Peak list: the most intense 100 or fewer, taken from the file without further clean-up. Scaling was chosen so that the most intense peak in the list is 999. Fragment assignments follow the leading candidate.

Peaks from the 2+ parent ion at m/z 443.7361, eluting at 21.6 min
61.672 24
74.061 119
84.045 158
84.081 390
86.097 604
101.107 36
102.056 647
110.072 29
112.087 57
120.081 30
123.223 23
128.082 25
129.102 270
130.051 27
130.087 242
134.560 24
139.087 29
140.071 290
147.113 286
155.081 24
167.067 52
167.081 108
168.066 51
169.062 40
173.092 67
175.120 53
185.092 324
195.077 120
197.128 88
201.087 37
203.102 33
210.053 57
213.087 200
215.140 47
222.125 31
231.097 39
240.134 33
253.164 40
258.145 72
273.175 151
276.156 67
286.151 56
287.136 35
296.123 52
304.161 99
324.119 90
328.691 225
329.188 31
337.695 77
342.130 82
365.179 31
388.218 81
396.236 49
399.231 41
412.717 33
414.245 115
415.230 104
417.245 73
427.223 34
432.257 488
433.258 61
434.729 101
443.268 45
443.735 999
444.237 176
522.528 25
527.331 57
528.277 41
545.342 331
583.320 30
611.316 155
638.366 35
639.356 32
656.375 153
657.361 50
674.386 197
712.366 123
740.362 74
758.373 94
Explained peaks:
- y1 +K, 147.113
- y2 +E, 276.156
- y3 +R, 432.257
- y4 +I, 545.342
- y4++, 273.175
- y5 +E, 674.386
- y5++, 337.695
- y6++ +T, 388.218
- b2 +[-17.0265]-QT, 213.087
- b3 +E, 342.130
- b5 +IR, 611.316
- b6 +E, 740.362
- y1-H2O, 129.102
- y1-NH3, 130.087
- y2-H2O, 258.145
- y3-H2O, 414.245
- y3-NH3, 415.230
- y4-H2O, 527.331
- y5-H2O, 656.375
- y5-NH3, 657.361
- y5-H2O++, 328.691
- b2-H2O, 195.077
- b3-H2O, 324.119
- a1, 84.045
- a2, 185.092
- a5, 583.320
- a6, 712.366
- precursor-H2O++, 434.729
- precursor++, 443.735
- internal TE-CO, 203.102
- internal TE, 231.097
- internal RE, 286.151
- internal EIRE, 528.277
- immonium T, 74.061
- immonium K-NH3, 84.081
- immonium L/I, 86.097
- immonium K, 101.107
- immonium E, 102.056
- immonium R-NH3, 112.087
- y3 13C, 433.258
- precursor++ 13C, 444.237
Putative peptide: [-17.0265]-QTEIREK (near certain)
Formula: C37H63N11O14
Monoisotopic mass: 885.4556 Da
Intensity explained: 80%
Bond coverage: 6 of 6
Measured neutral mass: 885.458 Da

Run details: The study's record names Caenorhabditis elegans and Homo sapiens. Enzyme used for proteolysis: trypsin. The mass spectrometer used was Q Exactive HF, with HCD as the fragmentation method.